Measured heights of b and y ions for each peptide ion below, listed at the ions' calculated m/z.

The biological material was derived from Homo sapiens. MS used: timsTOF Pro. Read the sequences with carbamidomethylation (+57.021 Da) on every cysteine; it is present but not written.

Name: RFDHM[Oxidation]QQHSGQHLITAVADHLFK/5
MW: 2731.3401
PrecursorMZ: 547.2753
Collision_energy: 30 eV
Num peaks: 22
278.63 41 b4^2
294.18 28 y2
365.70 100 y6^2
407.27 44 y3
415.23 36 y7^2
419.20 63 b3
480.21 35 b7^2
501.27 66 y9^2
544.32 89 y4
548.74 40 b8^2
556.26 45 b4
659.35 44 y5
684.80 59 b11^2
703.30 45 b5
730.39 49 y6
753.33 70 b12^2
829.46 37 y7
866.41 42 b14^2
900.49 43 y8
1001.54 31 y9
1095.02 40 b19^2
1114.63 21 y10

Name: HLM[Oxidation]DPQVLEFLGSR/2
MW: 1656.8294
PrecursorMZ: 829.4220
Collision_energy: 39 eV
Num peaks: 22
251.15 59 b2
262.15 12 y2
319.17 19 y3
398.19 20 b3
432.26 6 y4
513.21 100 b4
579.32 25 y5
610.27 21 b5
708.37 52 y6
738.32 9 b6
821.45 24 y7
837.39 15 b7
920.52 18 y8
950.48 12 b8
1048.58 10 y9
1079.52 14 b9
1145.63 20 y10
1226.59 2 b10
1260.66 5 y11
1339.67 13 b11
1407.69 9 y12
1520.78 10 y13

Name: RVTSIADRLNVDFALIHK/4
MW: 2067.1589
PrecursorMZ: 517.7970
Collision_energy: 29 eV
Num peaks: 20
284.17 31 y2
357.22 9 b3
397.26 14 y3
422.24 15 y7^2
444.26 21 b4
450.26 17 b8^2
506.80 18 b9^2
510.34 28 y4
557.34 15 b5
563.82 100 b10^2
581.38 27 y5
613.35 14 b11^2
628.38 12 b6
670.87 52 b12^2
728.45 9 y6
743.40 9 b7
744.40 18 b13^2
756.42 14 y13^2
779.92 13 b14^2
843.47 12 y7

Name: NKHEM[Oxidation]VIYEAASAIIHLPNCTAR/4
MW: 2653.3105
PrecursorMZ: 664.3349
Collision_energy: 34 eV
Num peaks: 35
246.16 25 y2
328.64 62 b5^2
378.18 48 b6^2
380.20 23 b3
434.72 26 b7^2
484.74 42 y8^2
507.23 15 y4
509.25 7 b4
516.25 15 b8^2
541.28 24 y9^2
580.77 43 b9^2
597.82 39 y10^2
616.29 49 b10^2
621.28 12 y5
633.34 27 y11^2
651.81 28 b11^2
656.28 13 b5
676.86 41 y12^2
712.38 35 y13^2
718.33 100 y6
730.85 37 b13^2
747.90 41 y14^2
755.35 29 b6
787.39 39 b14^2
812.42 34 y15^2
831.41 40 y7
868.43 17 b7
893.95 11 y16^2
950.49 41 y17^2
968.47 46 y8
1031.50 15 b8
1081.56 37 y9
1160.54 17 b9
1194.64 16 y10
1423.75 16 y13

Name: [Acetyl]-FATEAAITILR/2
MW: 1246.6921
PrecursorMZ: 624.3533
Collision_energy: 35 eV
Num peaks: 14
261.12 43 b2
288.20 14 y2
362.17 44 b3
401.29 16 y3
491.21 27 b4
502.33 41 y4
562.25 16 b5
615.42 48 y5
633.29 13 b6
686.46 100 y6
757.49 77 y7
886.54 49 y8
987.58 73 y9
1058.62 18 y10